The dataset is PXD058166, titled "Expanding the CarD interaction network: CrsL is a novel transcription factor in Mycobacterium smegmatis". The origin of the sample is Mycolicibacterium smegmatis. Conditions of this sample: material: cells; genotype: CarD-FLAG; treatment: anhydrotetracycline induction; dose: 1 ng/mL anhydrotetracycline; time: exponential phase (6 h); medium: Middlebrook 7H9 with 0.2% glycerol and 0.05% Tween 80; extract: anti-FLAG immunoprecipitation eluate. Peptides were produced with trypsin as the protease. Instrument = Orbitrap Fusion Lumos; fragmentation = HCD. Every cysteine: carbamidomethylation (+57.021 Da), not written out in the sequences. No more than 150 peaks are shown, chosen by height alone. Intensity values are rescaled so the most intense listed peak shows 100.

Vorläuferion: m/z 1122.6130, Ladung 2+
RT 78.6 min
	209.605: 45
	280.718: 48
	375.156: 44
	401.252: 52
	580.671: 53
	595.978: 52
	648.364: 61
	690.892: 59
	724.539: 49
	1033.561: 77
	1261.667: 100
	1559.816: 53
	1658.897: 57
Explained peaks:
  648.364 y6
  1033.561 y11
  1261.667 y13
  1559.816 y16
  1658.897 y17
Assignment: GSIAASVVGQLLDGGATVIATTSR
Match probability: 60%
Could also be: nothing close
Neutral mass: 2243.211 Da